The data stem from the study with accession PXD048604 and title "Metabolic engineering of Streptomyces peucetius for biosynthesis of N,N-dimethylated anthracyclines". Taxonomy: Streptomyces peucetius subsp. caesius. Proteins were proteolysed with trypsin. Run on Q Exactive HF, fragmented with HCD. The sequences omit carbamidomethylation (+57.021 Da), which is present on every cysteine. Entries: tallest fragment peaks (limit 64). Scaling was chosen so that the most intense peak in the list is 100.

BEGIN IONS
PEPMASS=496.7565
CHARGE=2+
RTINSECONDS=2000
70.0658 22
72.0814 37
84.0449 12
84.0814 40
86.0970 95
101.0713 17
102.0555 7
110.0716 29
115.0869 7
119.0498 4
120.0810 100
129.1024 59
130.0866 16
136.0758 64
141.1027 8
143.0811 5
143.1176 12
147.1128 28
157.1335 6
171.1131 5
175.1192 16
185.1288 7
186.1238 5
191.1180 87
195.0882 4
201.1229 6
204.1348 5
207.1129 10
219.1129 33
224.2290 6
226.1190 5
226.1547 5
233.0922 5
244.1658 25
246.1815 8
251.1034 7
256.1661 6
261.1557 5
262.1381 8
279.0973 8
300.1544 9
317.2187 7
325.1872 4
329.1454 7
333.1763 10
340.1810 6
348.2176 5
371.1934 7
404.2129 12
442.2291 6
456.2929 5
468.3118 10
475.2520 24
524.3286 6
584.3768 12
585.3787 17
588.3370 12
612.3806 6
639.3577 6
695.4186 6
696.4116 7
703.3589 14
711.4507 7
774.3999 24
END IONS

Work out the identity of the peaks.
- 147.1128: y1 +K
- 262.1381: y2 +D
- 333.1763: y3 +A
- 404.2129: y4 +A
- 475.2520: y5 +A
- 588.3370: y6 +I
- 703.3589: y7 +D
- 774.3999: y8 +A
- 219.1129: b2 +AF
- 129.1024: y1-H2O
- 130.0866: y1-NH3
- 191.1180: a2
- 115.0869: internal AA-CO
- 143.0811: internal AA
- 157.1335: internal IA-CO
- 185.1288: internal IA
- 256.1661: internal IAA
- 300.1544: internal ADI
- 329.1454: internal AAAD
- 371.1934: internal ADIA
- 84.0814: imm. K-NH3
- 86.0970: imm. L/I
- 120.0810: imm. F

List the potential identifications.
  AFADIAAADK (0.99)

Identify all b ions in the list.
b2.

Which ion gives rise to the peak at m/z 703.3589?
The ion y7 accounts for m/z 703.3589: the last 7 residues (DIAAADK), charge 1+.